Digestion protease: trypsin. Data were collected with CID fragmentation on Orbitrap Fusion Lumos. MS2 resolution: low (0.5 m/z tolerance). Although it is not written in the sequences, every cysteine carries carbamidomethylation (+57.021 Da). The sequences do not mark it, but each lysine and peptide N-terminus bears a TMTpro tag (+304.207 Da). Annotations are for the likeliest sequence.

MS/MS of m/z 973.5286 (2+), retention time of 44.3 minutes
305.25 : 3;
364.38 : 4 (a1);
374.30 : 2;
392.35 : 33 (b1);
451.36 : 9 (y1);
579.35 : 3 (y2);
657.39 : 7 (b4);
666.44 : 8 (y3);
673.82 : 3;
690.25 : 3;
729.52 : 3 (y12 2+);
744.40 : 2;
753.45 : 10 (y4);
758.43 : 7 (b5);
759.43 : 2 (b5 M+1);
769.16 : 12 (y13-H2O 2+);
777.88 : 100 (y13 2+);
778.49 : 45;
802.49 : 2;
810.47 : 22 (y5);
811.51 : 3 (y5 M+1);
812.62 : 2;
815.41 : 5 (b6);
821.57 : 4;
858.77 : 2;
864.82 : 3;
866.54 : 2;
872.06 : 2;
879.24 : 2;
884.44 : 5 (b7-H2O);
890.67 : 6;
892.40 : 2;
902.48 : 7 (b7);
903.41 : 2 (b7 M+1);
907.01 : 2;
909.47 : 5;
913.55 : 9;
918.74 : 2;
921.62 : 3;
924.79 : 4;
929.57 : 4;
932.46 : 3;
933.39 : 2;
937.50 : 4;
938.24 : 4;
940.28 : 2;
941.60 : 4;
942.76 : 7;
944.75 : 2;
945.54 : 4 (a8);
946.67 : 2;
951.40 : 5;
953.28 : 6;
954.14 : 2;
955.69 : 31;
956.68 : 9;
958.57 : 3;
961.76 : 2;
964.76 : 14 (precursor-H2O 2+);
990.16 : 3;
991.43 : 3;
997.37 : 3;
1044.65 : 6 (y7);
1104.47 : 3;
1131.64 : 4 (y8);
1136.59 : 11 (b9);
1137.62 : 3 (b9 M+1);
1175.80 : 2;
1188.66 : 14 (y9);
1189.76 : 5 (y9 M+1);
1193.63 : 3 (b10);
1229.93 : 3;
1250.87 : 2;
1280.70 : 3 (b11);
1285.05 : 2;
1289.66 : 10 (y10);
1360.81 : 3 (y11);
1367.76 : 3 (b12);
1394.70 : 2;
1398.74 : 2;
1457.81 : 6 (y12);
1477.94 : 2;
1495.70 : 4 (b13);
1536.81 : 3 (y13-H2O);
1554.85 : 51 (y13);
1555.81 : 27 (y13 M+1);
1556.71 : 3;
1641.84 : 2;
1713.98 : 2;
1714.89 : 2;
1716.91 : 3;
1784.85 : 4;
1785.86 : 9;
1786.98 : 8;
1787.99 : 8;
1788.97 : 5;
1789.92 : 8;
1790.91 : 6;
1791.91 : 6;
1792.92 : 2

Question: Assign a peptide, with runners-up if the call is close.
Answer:
  SPPATGSAYGSSQK (confident, 99%)

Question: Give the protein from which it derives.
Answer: Thyroid hormone receptor-associated protein 3 (Thrap3, Q5M7V8), residues 320 to 333 (other genes whose proteins hold it: 1).

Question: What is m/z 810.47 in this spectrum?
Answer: m/z 810.47: y5, the last 5 residues (GSSQK), charge 1+.

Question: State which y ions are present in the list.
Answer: y1, y2, y3, y4, y5, y7, y8, y9, y10, y11, y12 and y13.

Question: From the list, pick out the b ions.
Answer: b1, b4, b5, b6, b7, b9, b10, b11, b12 and b13.